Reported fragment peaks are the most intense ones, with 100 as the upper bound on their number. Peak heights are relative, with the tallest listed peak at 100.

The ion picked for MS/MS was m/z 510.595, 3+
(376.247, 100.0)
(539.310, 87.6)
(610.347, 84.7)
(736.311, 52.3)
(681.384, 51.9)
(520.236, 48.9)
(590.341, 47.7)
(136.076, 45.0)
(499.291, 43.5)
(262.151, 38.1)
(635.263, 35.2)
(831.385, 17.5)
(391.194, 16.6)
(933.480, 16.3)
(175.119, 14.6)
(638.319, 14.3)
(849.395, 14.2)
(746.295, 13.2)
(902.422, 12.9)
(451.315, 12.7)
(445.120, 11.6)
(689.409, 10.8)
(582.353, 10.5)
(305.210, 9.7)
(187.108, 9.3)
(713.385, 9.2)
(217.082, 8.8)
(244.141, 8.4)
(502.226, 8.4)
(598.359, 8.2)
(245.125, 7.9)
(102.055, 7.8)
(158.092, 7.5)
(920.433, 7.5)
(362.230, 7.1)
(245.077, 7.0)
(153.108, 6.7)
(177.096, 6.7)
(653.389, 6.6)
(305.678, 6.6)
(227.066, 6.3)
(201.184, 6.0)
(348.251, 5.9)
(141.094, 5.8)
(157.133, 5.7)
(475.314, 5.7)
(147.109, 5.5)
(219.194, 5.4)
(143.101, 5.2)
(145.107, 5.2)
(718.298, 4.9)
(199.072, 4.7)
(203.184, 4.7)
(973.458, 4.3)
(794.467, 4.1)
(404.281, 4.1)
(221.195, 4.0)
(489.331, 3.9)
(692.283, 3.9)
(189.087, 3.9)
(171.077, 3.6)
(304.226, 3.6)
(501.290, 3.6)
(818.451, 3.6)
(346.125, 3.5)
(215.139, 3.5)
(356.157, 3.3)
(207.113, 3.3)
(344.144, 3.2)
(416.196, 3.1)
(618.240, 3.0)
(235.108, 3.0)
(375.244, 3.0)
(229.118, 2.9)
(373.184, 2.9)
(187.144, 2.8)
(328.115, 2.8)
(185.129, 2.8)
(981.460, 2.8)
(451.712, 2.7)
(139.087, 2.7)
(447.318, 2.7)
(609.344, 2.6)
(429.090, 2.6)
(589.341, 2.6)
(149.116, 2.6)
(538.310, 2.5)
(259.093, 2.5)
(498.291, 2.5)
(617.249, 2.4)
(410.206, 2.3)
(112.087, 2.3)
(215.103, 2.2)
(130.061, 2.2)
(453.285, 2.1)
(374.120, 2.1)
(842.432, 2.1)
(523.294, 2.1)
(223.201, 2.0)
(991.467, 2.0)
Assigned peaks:
102.06  E immonium
112.09  R-NH3 immonium
136.08  Y immonium
157.13  internal AL-CO
158.09  y1-NH3
175.12  y1
185.13  internal AL
187.14  internal LT-CO
189.09  internal TD-CO
199.07  internal TD-H2O
207.11  internal YA-CO
215.14  internal LT
217.08  internal TD
227.07  internal DE-H2O
235.11  internal YA
244.14  y2-H2O
245.08  internal DE
245.13  y2-NH3
259.09  internal EE
262.15  y2
305.21  intact tag
328.12  internal TDE-H2O
346.13  internal TDE
348.25  a1
373.18  y3-H2O
374.12  internal DEE
376.25  b1
391.19  y3
416.20  y7-H2O++
451.71  y8-H2O++
502.23  y4-H2O
520.24  y4
539.31  b2
582.35  a3
610.35  b3
617.25  y5-H2O
618.24  y5-NH3
635.26  y5
653.39  a4
681.38  b4
718.30  y6-H2O
736.31  y6
794.47  b5
831.39  y7-H2O
849.40  y7
902.42  y8-H2O
920.43  y8
973.46  y9-H2O
991.47  y9
Ranked matches:
1) (+304.21)-AYAALTDEESR: firm
Molecular formula: C58[13C]7H104N17[15N]O24
Explained intensity: 69%
Backbone bonds with an ion: 10 of 10
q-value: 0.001
Neutral mass: 1528.763 Da

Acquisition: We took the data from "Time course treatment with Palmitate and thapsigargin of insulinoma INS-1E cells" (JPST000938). Organism(s): Rattus rattus. Sample details: material: INS-1E insulinoma cells; strain: INS-1E. The digesting enzyme was trypsin. Recorded with HCD fragmentation (instrument: LTQ Orbitrap Velos).